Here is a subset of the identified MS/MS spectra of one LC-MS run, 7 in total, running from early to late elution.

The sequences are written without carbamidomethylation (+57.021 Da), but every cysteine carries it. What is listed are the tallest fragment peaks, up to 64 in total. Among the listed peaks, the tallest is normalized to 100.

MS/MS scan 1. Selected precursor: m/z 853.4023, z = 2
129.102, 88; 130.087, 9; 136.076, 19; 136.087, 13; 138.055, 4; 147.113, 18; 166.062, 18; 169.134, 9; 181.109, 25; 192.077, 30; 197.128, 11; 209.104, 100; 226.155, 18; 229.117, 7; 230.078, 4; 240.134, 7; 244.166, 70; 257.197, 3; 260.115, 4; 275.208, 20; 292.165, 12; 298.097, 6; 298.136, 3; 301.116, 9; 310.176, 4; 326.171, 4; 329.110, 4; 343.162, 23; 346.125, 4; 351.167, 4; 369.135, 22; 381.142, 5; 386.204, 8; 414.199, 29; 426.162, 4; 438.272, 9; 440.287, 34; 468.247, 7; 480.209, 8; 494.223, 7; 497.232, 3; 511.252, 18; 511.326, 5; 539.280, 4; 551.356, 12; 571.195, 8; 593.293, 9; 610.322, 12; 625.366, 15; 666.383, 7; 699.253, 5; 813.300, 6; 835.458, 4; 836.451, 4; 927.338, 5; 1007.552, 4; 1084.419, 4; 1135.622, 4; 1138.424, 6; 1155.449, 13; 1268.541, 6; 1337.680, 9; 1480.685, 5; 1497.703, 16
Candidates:
* AHCSDQNNLDLYKK (99%)
Monoisotopic mass: 1704.7890 Da | Error: +0.6 ppm | Cleavages seen: 11 of 13
Fragment matches:
129.102, 88 [y1-H2O]; 130.087, 9 [y1-NH3]; 136.076, 19 [imm Y]; 136.087, 13 [n/a]; 138.055, 4 [n/a]; 147.113, 18 [y1]; 166.062, 18 [n/a]; 169.134, 9 [n/a]; 181.109, 25 [a2]; 192.077, 30 [n/a]; 197.128, 11 [n/a]; 209.104, 100 [b2]; 226.155, 18 [n/a]; 229.117, 7 [n/a]; 230.078, 4 [n/a]; 240.134, 7 [n/a]; 244.166, 70 [n/a]; 257.197, 3 [y2-H2O]; 260.115, 4 [n/a]; 275.208, 20 [y2]; 292.165, 12 [n/a]; 298.097, 6 [n/a]; 298.136, 3 [n/a]; 301.116, 9 [n/a]; 310.176, 4 [n/a]; 326.171, 4 [n/a]; 329.110, 4 [n/a]; 343.162, 23 [int NLD]; 346.125, 4 [n/a]; 351.167, 4 [n/a]; 369.135, 22 [b3]; 381.142, 5 [n/a]; 386.204, 8 [n/a]; 414.199, 29 [n/a]; 426.162, 4 [n/a]; 438.272, 9 [y3]; 440.287, 34 [n/a]; 468.247, 7 [n/a]; 480.209, 8 [n/a]; 494.223, 7 [n/a]; 497.232, 3 [n/a]; 511.252, 18 [n/a]; 511.326, 5 [n/a]; 539.280, 4 [n/a]; 551.356, 12 [y4]; 571.195, 8 [b5]; 593.293, 9 [n/a]; 610.322, 12 [n/a]; 625.366, 15 [n/a]; 666.383, 7 [y5]; 699.253, 5 [b6]; 813.300, 6 [b7]; 835.458, 4 [n/a]; 836.451, 4 [n/a]; 927.338, 5 [b8]; 1007.552, 4 [y8]; 1084.419, 4 [n/a]; 1135.622, 4 [y9]; 1138.424, 6 [b10-NH3]; 1155.449, 13 [b10]; 1268.541, 6 [b11]; 1337.680, 9 [y11]; 1480.685, 5 [y12-NH3]; 1497.703, 16 [y12]

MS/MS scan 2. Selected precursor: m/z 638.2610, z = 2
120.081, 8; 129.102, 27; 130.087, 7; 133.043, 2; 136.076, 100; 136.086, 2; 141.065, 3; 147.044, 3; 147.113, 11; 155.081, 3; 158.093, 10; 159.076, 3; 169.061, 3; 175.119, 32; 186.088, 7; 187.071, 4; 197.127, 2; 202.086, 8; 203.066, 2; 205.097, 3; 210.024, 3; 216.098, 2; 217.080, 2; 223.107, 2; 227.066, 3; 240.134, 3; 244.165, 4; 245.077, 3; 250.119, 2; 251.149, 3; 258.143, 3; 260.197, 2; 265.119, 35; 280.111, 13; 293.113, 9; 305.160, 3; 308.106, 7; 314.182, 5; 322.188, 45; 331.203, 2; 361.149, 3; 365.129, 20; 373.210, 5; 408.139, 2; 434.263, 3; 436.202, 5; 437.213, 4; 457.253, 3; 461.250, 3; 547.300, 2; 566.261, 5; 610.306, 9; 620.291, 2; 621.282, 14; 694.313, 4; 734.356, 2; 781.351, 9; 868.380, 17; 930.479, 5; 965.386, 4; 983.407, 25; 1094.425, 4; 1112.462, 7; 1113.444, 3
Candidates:
* YEDSSQEDFR (99%)
Monoisotopic mass: 1274.5051 Da | Error: +1.8 ppm | Cleavages seen: 9 of 9
Fragment matches:
120.081, 8 [imm F]; 129.102, 27 [n/a]; 130.087, 7 [n/a]; 133.043, 2 [n/a]; 136.076, 100 [imm Y]; 136.086, 2 [n/a]; 141.065, 3 [n/a]; 147.044, 3 [n/a]; 147.113, 11 [n/a]; 155.081, 3 [n/a]; 158.093, 10 [y1-NH3]; 159.076, 3 [n/a]; 169.061, 3 [n/a]; 175.119, 32 [y1]; 186.088, 7 [n/a]; 187.071, 4 [n/a]; 197.127, 2 [n/a]; 202.086, 8 [n/a]; 203.066, 2 [int DS]; 205.097, 3 [n/a]; 210.024, 3 [n/a]; 216.098, 2 [int SQ]; 217.080, 2 [int ED-CO]; 223.107, 2 [n/a]; 227.066, 3 [int ED-H2O]; 240.134, 3 [n/a]; 244.165, 4 [n/a]; 245.077, 3 [int ED]; 250.119, 2 [n/a]; 251.149, 3 [n/a]; 258.143, 3 [n/a]; 260.197, 2 [n/a]; 265.119, 35 [a2]; 280.111, 13 [n/a]; 293.113, 9 [b2]; 305.160, 3 [y2-NH3]; 308.106, 7 [n/a]; 314.182, 5 [n/a]; 322.188, 45 [y2]; 331.203, 2 [n/a]; 361.149, 3 [n/a]; 365.129, 20 [n/a]; 373.210, 5 [n/a]; 408.139, 2 [b3]; 434.263, 3 [n/a]; 436.202, 5 [n/a]; 437.213, 4 [y3]; 457.253, 3 [n/a]; 461.250, 3 [n/a]; 547.300, 2 [n/a]; 566.261, 5 [y4]; 610.306, 9 [n/a]; 620.291, 2 [n/a]; 621.282, 14 [n/a]; 694.313, 4 [y5]; 734.356, 2 [n/a]; 781.351, 9 [y6]; 868.380, 17 [y7]; 930.479, 5 [n/a]; 965.386, 4 [y8-H2O]; 983.407, 25 [y8]; 1094.425, 4 [y9-H2O]; 1112.462, 7 [y9]; 1113.444, 3 [n/a]

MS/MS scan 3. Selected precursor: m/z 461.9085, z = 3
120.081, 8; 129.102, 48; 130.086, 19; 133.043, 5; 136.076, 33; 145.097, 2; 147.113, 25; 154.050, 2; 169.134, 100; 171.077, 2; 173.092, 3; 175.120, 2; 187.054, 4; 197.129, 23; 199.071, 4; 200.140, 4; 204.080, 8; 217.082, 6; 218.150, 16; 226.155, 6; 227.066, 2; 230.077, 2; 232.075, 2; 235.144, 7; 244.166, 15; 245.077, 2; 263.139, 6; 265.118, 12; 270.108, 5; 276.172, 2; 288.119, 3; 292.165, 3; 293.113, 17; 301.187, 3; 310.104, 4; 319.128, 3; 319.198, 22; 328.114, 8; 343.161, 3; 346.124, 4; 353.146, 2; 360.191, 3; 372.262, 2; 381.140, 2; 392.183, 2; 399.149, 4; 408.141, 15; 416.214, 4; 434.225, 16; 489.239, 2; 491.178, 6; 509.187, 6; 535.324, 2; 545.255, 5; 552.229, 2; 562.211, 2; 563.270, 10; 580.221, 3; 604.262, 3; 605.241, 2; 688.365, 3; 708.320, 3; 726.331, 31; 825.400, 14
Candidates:
* CAFKDNLYKPK (99%)
Monoisotopic mass: 1382.7017 Da | Error: +1.5 ppm | Cleavages seen: 5 of 10
Fragment matches:
120.081, 8 [imm F]; 129.102, 48 [y1-H2O]; 130.086, 19 [y1-NH3]; 133.043, 5 [a1]; 136.076, 33 [imm Y]; 145.097, 2 [n/a]; 147.113, 25 [y1]; 154.050, 2 [n/a]; 169.134, 100 [n/a]; 171.077, 2 [n/a]; 173.092, 3 [n/a]; 175.120, 2 [n/a]; 187.054, 4 [n/a]; 197.129, 23 [n/a]; 199.071, 4 [n/a]; 200.140, 4 [n/a]; 204.080, 8 [a2]; 217.082, 6 [n/a]; 218.150, 16 [n/a]; 226.155, 6 [y2-H2O]; 227.066, 2 [n/a]; 230.077, 2 [n/a]; 232.075, 2 [b2]; 235.144, 7 [n/a]; 244.166, 15 [y2]; 245.077, 2 [n/a]; 263.139, 6 [n/a]; 265.118, 12 [n/a]; 270.108, 5 [n/a]; 276.172, 2 [n/a]; 288.119, 3 [n/a]; 292.165, 3 [n/a]; 293.113, 17 [n/a]; 301.187, 3 [n/a]; 310.104, 4 [n/a]; 319.128, 3 [n/a]; 319.198, 22 [n/a]; 328.114, 8 [n/a]; 343.161, 3 [int DNL]; 346.124, 4 [n/a]; 353.146, 2 [n/a]; 360.191, 3 [n/a]; 372.262, 2 [y3]; 381.140, 2 [n/a]; 392.183, 2 [n/a]; 399.149, 4 [n/a]; 408.141, 15 [n/a]; 416.214, 4 [n/a]; 434.225, 16 [n/a]; 489.239, 2 [n/a]; 491.178, 6 [n/a]; 509.187, 6 [n/a]; 535.324, 2 [y4]; 545.255, 5 [n/a]; 552.229, 2 [n/a]; 562.211, 2 [n/a]; 563.270, 10 [n/a]; 580.221, 3 [n/a]; 604.262, 3 [b5-H2O]; 605.241, 2 [b5-NH3]; 688.365, 3 [n/a]; 708.320, 3 [n/a]; 726.331, 31 [n/a]; 825.400, 14 [n/a]

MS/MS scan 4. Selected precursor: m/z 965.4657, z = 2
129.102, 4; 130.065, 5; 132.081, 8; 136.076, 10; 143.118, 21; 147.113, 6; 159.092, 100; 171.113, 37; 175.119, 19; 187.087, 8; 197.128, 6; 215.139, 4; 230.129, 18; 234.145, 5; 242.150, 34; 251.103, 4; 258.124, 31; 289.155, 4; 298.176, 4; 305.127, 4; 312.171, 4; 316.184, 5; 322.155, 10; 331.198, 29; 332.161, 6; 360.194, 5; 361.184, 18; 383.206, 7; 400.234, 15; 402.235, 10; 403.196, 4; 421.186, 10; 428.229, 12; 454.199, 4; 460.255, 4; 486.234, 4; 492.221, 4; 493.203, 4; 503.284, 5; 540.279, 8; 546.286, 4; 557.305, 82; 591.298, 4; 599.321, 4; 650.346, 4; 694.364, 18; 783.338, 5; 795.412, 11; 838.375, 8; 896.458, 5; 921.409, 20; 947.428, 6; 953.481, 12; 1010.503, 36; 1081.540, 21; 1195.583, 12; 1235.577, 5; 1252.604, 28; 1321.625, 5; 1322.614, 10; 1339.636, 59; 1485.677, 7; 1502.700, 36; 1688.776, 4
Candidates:
* AVAWYSGNAGGTTHPVGER (99%)
Monoisotopic mass: 1928.9129 Da | Error: +2.0 ppm | Cleavages seen: 16 of 18
Fragment matches:
129.102, 4 [n/a]; 130.065, 5 [n/a]; 132.081, 8 [n/a]; 136.076, 10 [imm Y]; 143.118, 21 [a2]; 147.113, 6 [n/a]; 159.092, 100 [imm W]; 171.113, 37 [b2]; 175.119, 19 [y1]; 187.087, 8 [n/a]; 197.128, 6 [int PV]; 215.139, 4 [n/a]; 230.129, 18 [int AW-CO]; 234.145, 5 [n/a]; 242.150, 34 [b3]; 251.103, 4 [int YS]; 258.124, 31 [int AW]; 289.155, 4 [n/a]; 298.176, 4 [n/a]; 305.127, 4 [n/a]; 312.171, 4 [n/a]; 316.184, 5 [n/a]; 322.155, 10 [n/a]; 331.198, 29 [n/a]; 332.161, 6 [n/a]; 360.194, 5 [n/a]; 361.184, 18 [y3]; 383.206, 7 [n/a]; 400.234, 15 [a4]; 402.235, 10 [n/a]; 403.196, 4 [n/a]; 421.186, 10 [int AWY]; 428.229, 12 [b4]; 454.199, 4 [n/a]; 460.255, 4 [y4]; 486.234, 4 [n/a]; 492.221, 4 [n/a]; 493.203, 4 [n/a]; 503.284, 5 [n/a]; 540.279, 8 [y5-NH3]; 546.286, 4 [n/a]; 557.305, 82 [y5]; 591.298, 4 [b5]; 599.321, 4 [n/a]; 650.346, 4 [n/a]; 694.364, 18 [y6]; 783.338, 5 [n/a]; 795.412, 11 [y7]; 838.375, 8 [n/a]; 896.458, 5 [y8]; 921.409, 20 [n/a]; 947.428, 6 [n/a]; 953.481, 12 [y9]; 1010.503, 36 [y10]; 1081.540, 21 [y11]; 1195.583, 12 [y12]; 1235.577, 5 [y13-NH3]; 1252.604, 28 [y13]; 1321.625, 5 [y14-H2O]; 1322.614, 10 [y14-NH3]; 1339.636, 59 [y14]; 1485.677, 7 [y15-NH3]; 1502.700, 36 [y15]; 1688.776, 4 [y16]

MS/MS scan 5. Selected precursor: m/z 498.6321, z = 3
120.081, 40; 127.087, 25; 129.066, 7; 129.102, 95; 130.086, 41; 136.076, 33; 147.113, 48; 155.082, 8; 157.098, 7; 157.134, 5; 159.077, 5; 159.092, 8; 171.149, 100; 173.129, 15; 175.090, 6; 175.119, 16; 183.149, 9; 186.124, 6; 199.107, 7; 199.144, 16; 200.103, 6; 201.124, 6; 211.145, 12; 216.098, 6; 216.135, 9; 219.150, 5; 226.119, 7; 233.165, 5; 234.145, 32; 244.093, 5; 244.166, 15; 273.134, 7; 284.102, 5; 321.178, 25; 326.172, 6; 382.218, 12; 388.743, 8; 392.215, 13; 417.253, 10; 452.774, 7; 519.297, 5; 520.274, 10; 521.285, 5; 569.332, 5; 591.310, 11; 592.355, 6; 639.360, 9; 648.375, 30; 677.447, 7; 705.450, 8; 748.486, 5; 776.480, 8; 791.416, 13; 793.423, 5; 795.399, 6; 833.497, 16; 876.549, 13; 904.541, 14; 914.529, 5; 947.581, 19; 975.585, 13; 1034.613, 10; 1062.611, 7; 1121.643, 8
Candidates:
* VVGPARPLLAGAASSK (99%)
Monoisotopic mass: 1492.8726 Da | Error: +1.3 ppm | Cleavages seen: 8 of 15
Fragment matches:
120.081, 40 [n/a]; 127.087, 25 [n/a]; 129.066, 7 [n/a]; 129.102, 95 [y1-H2O]; 130.086, 41 [y1-NH3]; 136.076, 33 [n/a]; 147.113, 48 [y1]; 155.082, 8 [n/a]; 157.098, 7 [n/a]; 157.134, 5 [n/a]; 159.077, 5 [n/a]; 159.092, 8 [n/a]; 171.149, 100 [a2]; 173.129, 15 [n/a]; 175.090, 6 [n/a]; 175.119, 16 [n/a]; 183.149, 9 [n/a]; 186.124, 6 [n/a]; 199.107, 7 [n/a]; 199.144, 16 [b2]; 200.103, 6 [int AGA]; 201.124, 6 [n/a]; 211.145, 12 [n/a]; 216.098, 6 [n/a]; 216.135, 9 [y2-H2O]; 219.150, 5 [n/a]; 226.119, 7 [int GPA]; 233.165, 5 [n/a]; 234.145, 32 [y2]; 244.093, 5 [n/a]; 244.166, 15 [n/a]; 273.134, 7 [n/a]; 284.102, 5 [n/a]; 321.178, 25 [y3]; 326.172, 6 [n/a]; 382.218, 12 [int GPAR]; 388.743, 8 [n/a]; 392.215, 13 [y4]; 417.253, 10 [n/a]; 452.774, 7 [n/a]; 519.297, 5 [n/a]; 520.274, 10 [y6]; 521.285, 5 [n/a]; 569.332, 5 [n/a]; 591.310, 11 [y7]; 592.355, 6 [n/a]; 639.360, 9 [n/a]; 648.375, 30 [y14 2+]; 677.447, 7 [n/a]; 705.450, 8 [n/a]; 748.486, 5 [n/a]; 776.480, 8 [n/a]; 791.416, 13 [n/a]; 793.423, 5 [n/a]; 795.399, 6 [n/a]; 833.497, 16 [n/a]; 876.549, 13 [n/a]; 904.541, 14 [n/a]; 914.529, 5 [y10]; 947.581, 19 [n/a]; 975.585, 13 [n/a]; 1034.613, 10 [n/a]; 1062.611, 7 [n/a]; 1121.643, 8 [n/a]

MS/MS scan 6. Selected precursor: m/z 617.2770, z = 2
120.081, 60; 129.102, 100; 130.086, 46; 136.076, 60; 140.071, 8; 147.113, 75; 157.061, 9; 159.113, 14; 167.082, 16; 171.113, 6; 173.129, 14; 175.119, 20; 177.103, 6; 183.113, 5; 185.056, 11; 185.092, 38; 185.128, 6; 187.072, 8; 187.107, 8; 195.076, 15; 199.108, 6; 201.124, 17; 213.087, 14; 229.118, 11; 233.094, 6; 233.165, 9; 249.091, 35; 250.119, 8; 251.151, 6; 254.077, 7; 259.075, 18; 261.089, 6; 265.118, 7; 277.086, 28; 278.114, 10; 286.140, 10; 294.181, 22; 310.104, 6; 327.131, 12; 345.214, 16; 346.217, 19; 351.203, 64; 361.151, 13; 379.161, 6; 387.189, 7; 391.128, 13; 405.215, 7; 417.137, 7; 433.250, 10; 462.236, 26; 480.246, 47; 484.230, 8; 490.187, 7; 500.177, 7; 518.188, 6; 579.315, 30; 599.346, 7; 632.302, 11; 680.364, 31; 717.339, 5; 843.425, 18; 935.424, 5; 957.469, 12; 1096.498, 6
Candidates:
* M(+15.99)ENYTVEGFK (99%)
Monoisotopic mass: 1232.5383 Da | Error: +0.9 ppm | Cleavages seen: 8 of 9
Fragment matches:
120.081, 60 [imm F]; 129.102, 100 [y1-H2O]; 130.086, 46 [y1-NH3]; 136.076, 60 [imm Y]; 140.071, 8 [n/a]; 147.113, 75 [y1]; 157.061, 9 [n/a]; 159.113, 14 [n/a]; 167.082, 16 [n/a]; 171.113, 6 [n/a]; 173.129, 14 [int TV-CO]; 175.119, 20 [n/a]; 177.103, 6 [n/a]; 183.113, 5 [int TV-H2O]; 185.056, 11 [n/a]; 185.092, 38 [n/a]; 185.128, 6 [n/a]; 187.072, 8 [int EG]; 187.107, 8 [n/a]; 195.076, 15 [n/a]; 199.108, 6 [n/a]; 201.124, 17 [int TV]; 213.087, 14 [b2-CH4SO]; 229.118, 11 [int VE]; 233.094, 6 [n/a]; 233.165, 9 [n/a]; 249.091, 35 [a2]; 250.119, 8 [int NY-CO]; 251.151, 6 [n/a]; 254.077, 7 [n/a]; 259.075, 18 [b2-H2O]; 261.089, 6 [n/a]; 265.118, 7 [int YT]; 277.086, 28 [b2]; 278.114, 10 [int NY]; 286.140, 10 [int VEG]; 294.181, 22 [y2]; 310.104, 6 [n/a]; 327.131, 12 [b3-CH4SO]; 345.214, 16 [n/a]; 346.217, 19 [n/a]; 351.203, 64 [y3]; 361.151, 13 [int NYT-H2O]; 379.161, 6 [int NYT]; 387.189, 7 [int TVEG]; 391.128, 13 [b3]; 405.215, 7 [n/a]; 417.137, 7 [n/a]; 433.250, 10 [n/a]; 462.236, 26 [y4-H2O]; 480.246, 47 [y4]; 484.230, 8 [n/a]; 490.187, 7 [n/a]; 500.177, 7 [n/a]; 518.188, 6 [n/a]; 579.315, 30 [y5]; 599.346, 7 [n/a]; 632.302, 11 [n/a]; 680.364, 31 [y6]; 717.339, 5 [n/a]; 843.425, 18 [y7]; 935.424, 5 [n/a]; 957.469, 12 [y8]; 1096.498, 6 [n/a]

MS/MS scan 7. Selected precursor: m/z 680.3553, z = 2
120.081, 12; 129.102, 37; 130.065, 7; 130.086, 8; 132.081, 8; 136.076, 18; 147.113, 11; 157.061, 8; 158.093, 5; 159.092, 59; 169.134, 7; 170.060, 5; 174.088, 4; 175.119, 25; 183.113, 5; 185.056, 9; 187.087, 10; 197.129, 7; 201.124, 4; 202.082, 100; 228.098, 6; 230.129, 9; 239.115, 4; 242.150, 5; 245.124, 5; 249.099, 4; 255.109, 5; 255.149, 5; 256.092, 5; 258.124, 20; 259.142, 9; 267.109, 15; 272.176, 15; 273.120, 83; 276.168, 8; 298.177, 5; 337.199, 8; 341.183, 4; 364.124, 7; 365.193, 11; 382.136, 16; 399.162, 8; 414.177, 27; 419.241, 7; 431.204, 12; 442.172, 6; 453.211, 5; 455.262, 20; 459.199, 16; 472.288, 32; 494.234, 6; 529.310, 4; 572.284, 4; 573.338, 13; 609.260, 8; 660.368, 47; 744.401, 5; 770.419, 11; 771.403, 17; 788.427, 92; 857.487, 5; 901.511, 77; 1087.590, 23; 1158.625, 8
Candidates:
* SNAWIQSTPVTR (99%)
Monoisotopic mass: 1358.6943 Da | Error: +1.3 ppm | Cleavages seen: 9 of 11
Fragment matches:
120.081, 12 [n/a]; 129.102, 37 [n/a]; 130.065, 7 [n/a]; 130.086, 8 [n/a]; 132.081, 8 [n/a]; 136.076, 18 [n/a]; 147.113, 11 [n/a]; 157.061, 8 [n/a]; 158.093, 5 [y1-NH3]; 159.092, 59 [imm W]; 169.134, 7 [int PV-CO]; 170.060, 5 [n/a]; 174.088, 4 [a2]; 175.119, 25 [y1]; 183.113, 5 [int VT-H2O]; 185.056, 9 [b2-NH3]; 187.087, 10 [n/a]; 197.129, 7 [int PV]; 201.124, 4 [int VT]; 202.082, 100 [b2]; 228.098, 6 [n/a]; 230.129, 9 [int AW-CO]; 239.115, 4 [n/a]; 242.150, 5 [int IQ]; 245.124, 5 [a3]; 249.099, 4 [n/a]; 255.109, 5 [b3-H2O]; 255.149, 5 [n/a]; 256.092, 5 [b3-NH3]; 258.124, 20 [int AW]; 259.142, 9 [y2-NH3]; 267.109, 15 [n/a]; 272.176, 15 [n/a]; 273.120, 83 [b3]; 276.168, 8 [y2]; 298.177, 5 [int TPV]; 337.199, 8 [n/a]; 341.183, 4 [n/a]; 364.124, 7 [n/a]; 365.193, 11 [n/a]; 382.136, 16 [n/a]; 399.162, 8 [n/a]; 414.177, 27 [n/a]; 419.241, 7 [n/a]; 431.204, 12 [a4]; 442.172, 6 [b4-NH3]; 453.211, 5 [n/a]; 455.262, 20 [y4-NH3]; 459.199, 16 [b4]; 472.288, 32 [y4]; 494.234, 6 [n/a]; 529.310, 4 [n/a]; 572.284, 4 [b5]; 573.338, 13 [y5]; 609.260, 8 [n/a]; 660.368, 47 [y6]; 744.401, 5 [n/a]; 770.419, 11 [y7-H2O]; 771.403, 17 [y7-NH3]; 788.427, 92 [y7]; 857.487, 5 [n/a]; 901.511, 77 [y8]; 1087.590, 23 [y9]; 1158.625, 8 [y10]

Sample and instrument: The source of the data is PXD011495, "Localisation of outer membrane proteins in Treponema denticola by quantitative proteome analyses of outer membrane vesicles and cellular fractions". Taxon: Treponema denticola ATCC 35405. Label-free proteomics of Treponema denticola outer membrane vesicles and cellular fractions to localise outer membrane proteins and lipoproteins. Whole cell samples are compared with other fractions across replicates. Recorded for this sample: strain: ATCC 35405. Digested with trypsin. These are HCD spectra acquired on Q Exactive.